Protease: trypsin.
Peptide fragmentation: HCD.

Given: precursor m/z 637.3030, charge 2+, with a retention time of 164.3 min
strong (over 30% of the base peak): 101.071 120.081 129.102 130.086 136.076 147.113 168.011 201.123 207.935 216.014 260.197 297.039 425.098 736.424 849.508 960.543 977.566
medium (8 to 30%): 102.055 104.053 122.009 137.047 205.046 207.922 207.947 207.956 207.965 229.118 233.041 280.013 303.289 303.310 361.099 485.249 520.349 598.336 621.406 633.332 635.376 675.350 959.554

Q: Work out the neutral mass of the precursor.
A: From (m/z − 1.00728) × 2 we get 1272.591 Da.

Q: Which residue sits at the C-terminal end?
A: K, that is, lysine.

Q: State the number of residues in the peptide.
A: Length: 10 residues.

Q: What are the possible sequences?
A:
  C[+45.9877]M[+15.9949]QLTDFILK: 99%

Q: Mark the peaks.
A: 736.424 (y6), 849.508 (y7), 147.113 (y1), 120.081 (immonium F), 297.039 (b2), 977.566 (y8), 960.543 (y8-NH3), 260.197 (y2), 130.086 (y1-NH3), 129.102 (y1-H2O), 425.098 (b3), 101.071 (immonium Q), 233.041 (b2-CH4SO), 122.009 (a1), 520.349 (y4), 104.053 (immonium M), 959.554 (y8-H2O), 635.376 (y5), 361.099 (b3-CH4SO)

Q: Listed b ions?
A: b2 and b3.

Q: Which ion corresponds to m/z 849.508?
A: The ion at m/z 849.508 is y7, corresponding to the last 7 residues (LTDFILK), charge 1+.

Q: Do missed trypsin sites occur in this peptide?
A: No.

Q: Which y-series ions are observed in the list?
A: y1, y2, y4, y5, y6, y7 and y8.